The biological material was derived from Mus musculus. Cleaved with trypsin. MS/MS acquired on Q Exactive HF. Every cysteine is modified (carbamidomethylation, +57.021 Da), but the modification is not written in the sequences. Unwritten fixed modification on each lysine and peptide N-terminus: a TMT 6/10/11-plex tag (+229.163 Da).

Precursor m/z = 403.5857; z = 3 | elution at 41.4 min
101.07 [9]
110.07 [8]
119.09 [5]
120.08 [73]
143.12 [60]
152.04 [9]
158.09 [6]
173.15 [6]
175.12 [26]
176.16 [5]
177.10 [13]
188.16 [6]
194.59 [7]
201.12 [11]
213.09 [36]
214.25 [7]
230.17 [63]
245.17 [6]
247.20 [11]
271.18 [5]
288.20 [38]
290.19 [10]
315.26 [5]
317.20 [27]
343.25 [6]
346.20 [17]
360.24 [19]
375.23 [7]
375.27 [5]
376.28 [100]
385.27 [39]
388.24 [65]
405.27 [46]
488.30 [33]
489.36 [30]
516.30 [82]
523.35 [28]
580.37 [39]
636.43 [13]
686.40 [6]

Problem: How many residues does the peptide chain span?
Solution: 7 amino acid residues.

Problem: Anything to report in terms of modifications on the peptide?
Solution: The answer is no.

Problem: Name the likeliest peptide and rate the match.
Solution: SAQLGFK
Estimated probability: 0.99

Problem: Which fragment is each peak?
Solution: imm. Q at 101.07; imm. F at 120.08; intact tag at 230.17; b1 at 317.20; a2 at 360.24; y1 at 376.28; b2 at 388.24; a3 at 488.30; b3 at 516.30; y2 at 523.35; y3 at 580.37; b5 at 686.40